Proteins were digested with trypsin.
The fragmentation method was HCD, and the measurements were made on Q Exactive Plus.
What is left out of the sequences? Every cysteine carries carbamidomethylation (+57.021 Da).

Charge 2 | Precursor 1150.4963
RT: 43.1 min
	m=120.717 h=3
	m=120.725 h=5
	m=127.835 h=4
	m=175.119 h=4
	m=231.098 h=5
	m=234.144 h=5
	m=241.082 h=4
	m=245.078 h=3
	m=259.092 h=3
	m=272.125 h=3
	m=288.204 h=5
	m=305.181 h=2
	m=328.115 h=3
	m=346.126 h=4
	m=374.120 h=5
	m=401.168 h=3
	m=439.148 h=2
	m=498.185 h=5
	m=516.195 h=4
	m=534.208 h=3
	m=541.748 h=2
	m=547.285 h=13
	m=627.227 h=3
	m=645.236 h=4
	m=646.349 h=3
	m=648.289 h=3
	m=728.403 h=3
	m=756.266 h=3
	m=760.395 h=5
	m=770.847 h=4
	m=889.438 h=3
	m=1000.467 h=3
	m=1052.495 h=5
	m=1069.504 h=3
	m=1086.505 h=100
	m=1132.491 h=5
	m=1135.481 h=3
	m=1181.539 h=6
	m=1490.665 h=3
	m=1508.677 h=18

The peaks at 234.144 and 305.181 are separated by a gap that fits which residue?
Gap: 71.037 | Match: alanine (A) | Residue mass: 71.037

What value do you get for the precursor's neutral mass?
First m/z − 1.00728, then × 2: 2298.978 Da.

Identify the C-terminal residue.
K, lysine.

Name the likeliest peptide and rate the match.
TSTEDEEPTEEYENVGNAASK
Confidence: 90%
Other contenders: none in contention

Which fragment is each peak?
234.14  y2
272.13  b3-H2O
305.18  y3
328.12  int(TED-H2O)
346.13  int(TED)
374.12  int(EDE)
401.17  b4-H2O
516.20  b5-H2O
534.21  b5
547.29  y6
645.24  b6-H2O
646.35  y7
760.40  y8
889.44  y9
1052.50  y10
1181.54  y11
1490.67  y14-H2O
1508.68  y14

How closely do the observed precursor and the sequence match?
The expected m/z is 1150.4879, making the error +7.3 ppm.

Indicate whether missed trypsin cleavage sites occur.
No missed cleavages.

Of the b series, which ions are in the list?
b5.